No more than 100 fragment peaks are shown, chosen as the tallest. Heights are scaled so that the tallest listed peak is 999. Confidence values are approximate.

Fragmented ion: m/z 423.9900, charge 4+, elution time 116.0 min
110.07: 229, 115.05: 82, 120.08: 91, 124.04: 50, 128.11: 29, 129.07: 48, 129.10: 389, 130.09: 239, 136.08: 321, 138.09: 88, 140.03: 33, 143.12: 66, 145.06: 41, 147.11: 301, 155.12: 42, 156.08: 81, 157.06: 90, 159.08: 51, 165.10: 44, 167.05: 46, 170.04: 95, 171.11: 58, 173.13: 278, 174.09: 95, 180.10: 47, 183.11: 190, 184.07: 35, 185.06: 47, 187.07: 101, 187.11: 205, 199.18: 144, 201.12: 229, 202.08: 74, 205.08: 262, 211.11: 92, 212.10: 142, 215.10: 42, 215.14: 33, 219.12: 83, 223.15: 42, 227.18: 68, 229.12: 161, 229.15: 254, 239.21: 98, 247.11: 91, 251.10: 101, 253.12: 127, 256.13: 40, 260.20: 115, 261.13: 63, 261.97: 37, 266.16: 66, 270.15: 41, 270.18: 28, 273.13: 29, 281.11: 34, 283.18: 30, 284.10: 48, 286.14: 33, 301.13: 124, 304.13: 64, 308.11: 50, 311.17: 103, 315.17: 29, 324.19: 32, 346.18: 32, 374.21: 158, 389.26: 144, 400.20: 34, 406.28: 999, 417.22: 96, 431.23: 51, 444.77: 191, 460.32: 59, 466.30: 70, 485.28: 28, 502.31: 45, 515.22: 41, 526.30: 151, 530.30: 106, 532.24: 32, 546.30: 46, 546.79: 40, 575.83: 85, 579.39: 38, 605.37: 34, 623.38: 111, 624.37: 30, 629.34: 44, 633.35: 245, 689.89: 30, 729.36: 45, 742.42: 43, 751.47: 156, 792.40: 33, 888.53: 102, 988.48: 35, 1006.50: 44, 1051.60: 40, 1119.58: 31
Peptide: NSIIDVYHKYSLIK - near certain
PTMs: none
Error: +3.7 ppm
Protein's organism: Homo sapiens
Order taken from the database: N1-S2, S11-L12
What each peak is:
129.10 y1-H2O
136.08 imm. Y
147.11 y1
633.35 y10 2+
130.09 y1-NH3
110.07 imm. H
444.77 y7 2+
751.47 y6
526.30 y8 2+
260.20 y2
623.38 y5
888.53 y7
174.09 a2
575.83 y9 2+
202.08 b2
460.32 y4
185.06 b2-NH3
515.22 DVYH internal
1051.60 y8
184.07 b2-H2O
400.20 VYH internal
605.37 y5-H2O
689.89 y11 2+
315.17 b3

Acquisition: The sample material stems from Homo sapiens. The sample: material: peripheral blood mononuclear cells; treatment: inflammatory stimulation plus dexamethasone; extract: cytoplasmic proteins. The data were collected using HCD fragmentation.